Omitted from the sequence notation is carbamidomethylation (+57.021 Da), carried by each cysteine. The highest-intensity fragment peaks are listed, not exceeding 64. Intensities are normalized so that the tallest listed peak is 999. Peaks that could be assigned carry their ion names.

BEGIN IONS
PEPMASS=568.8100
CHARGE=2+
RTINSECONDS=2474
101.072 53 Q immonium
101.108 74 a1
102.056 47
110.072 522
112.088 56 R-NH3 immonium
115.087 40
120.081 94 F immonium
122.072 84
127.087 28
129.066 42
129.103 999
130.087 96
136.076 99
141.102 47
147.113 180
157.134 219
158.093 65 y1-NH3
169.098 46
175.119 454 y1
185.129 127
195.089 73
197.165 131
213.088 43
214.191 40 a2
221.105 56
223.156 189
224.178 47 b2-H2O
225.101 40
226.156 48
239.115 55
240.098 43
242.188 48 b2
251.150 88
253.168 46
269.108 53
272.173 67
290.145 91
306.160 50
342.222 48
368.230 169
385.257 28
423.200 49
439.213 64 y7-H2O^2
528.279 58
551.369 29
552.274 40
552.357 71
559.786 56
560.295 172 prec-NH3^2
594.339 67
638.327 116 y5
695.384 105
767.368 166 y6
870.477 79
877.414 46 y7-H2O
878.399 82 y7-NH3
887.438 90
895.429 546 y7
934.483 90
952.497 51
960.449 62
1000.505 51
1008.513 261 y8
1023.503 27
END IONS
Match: KIQQ[Deamidated]NTFTR
Estimated probability: 90%
Could also be: none in contention
Calculated mass: 1135.5986 Da; Mass error: +6.0 ppm; Intensity explained: 33%; Cleavages seen: 5 of 8; Residues whose order the peaks leave open: N5-T8

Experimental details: organism=Homo sapiens. The sample: material: cells; extract: HLA class I bound peptides (immunoprecipitation); fraction: SCX fraction 2. MS/MS fragmentation: HCD.